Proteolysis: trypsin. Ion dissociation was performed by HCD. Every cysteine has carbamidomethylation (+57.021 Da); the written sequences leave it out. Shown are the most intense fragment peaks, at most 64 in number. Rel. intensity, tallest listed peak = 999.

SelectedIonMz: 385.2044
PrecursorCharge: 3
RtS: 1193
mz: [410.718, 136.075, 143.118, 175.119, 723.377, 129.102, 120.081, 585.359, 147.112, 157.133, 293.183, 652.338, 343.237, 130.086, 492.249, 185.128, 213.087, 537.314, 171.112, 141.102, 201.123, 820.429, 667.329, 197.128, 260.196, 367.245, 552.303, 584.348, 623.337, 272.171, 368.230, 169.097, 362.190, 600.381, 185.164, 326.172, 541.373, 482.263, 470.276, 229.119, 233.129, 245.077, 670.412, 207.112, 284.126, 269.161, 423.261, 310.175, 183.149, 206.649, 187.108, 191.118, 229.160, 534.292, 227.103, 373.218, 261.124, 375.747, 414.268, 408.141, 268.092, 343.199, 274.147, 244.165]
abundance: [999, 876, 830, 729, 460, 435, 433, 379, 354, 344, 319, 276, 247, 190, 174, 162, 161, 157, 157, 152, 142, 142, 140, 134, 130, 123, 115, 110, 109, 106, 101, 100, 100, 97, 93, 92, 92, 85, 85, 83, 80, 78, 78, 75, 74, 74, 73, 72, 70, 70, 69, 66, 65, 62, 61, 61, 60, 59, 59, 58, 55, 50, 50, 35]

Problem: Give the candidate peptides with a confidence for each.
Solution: GIYPADSFKR (confidence 99%)

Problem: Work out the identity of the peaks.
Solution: 120.081 immonium F; 136.075 immonium Y; 141.102 int(PA-28); 143.118 a2; 169.097 int(PA); 171.112 b2; 175.119 y1; 233.129 int(YP-28); 261.124 int(YP); 269.161 y4^2; 274.147 y7^3; 284.126 int(PAD); 362.190 y6^2; 410.718 y7^2; 492.249 y8^2; 537.314 y4; 652.338 y5; 723.377 y6; 820.429 y7